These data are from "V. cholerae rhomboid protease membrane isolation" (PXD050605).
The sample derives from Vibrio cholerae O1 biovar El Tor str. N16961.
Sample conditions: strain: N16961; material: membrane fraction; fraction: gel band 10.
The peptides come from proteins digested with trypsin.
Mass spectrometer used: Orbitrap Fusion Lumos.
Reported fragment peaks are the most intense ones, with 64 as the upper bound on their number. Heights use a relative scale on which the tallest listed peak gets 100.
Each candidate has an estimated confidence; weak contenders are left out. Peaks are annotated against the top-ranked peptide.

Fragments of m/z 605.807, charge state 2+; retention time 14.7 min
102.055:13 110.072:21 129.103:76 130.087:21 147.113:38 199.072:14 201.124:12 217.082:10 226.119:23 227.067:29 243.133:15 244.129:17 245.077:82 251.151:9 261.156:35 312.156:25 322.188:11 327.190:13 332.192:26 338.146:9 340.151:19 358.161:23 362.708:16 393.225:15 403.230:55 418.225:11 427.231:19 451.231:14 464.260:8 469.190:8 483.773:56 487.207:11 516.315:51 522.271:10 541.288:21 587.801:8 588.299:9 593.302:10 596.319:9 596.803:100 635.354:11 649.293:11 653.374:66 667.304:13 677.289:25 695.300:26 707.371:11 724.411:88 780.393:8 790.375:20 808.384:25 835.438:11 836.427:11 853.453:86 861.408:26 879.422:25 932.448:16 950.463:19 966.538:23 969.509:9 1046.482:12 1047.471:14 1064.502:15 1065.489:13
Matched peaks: prec-H2O²⁺ (596.803) | y7 (724.411) | y8 (853.453) | b2 (245.077) | y1-H2O (129.103) | y6 (653.374) | y9²⁺ (483.773) | y4 (403.230) | y5 (516.315) | y1 (147.113) | y2 (261.156) | b2-H2O (227.067) | b6 (695.300) | b8-H2O (861.408) | y3 (332.192) | b7 (808.384) | b8 (879.422) | b6-H2O (677.289) | b3 (358.161) | y9 (966.538) | y1-NH3 (130.087) | imm. H (110.072) | y10²⁺ (541.288) | b7-H2O (790.375) | b9 (950.463) | y8²⁺ (427.231) | b3-H2O (340.151) | y2-NH3 (244.129) | b9-H2O (932.448) | y7²⁺ (362.708) | IE internal (243.133) | AHLA internal (393.225) | b10 (1064.502) | IEAH internal (451.231) | b10-NH3 (1047.471) | a6 (667.304) | y6²⁺ (327.190) | a1 (102.055) | b10-H2O (1046.482) | AHL internal (322.188) | y8-H2O²⁺ (418.225) | y8-NH3 (836.427) | b4 (487.207) | y8-H2O (835.438) | a2 (217.082) | HL internal (251.151) | EAH internal (338.146) | b4-H2O (469.190) | a7 (780.393)
Proposed sequence: EDIEAHLAANK
Certainty: very strong
Mods: none; Formula: C51H83N15O19; Theoretical neutral mass: 1209.5990 Da; Bonds covered: 10 of 10; Taxon: Vibrio cholerae; Neutral mass: 1209.599 Da; Order not shown by the fragments: none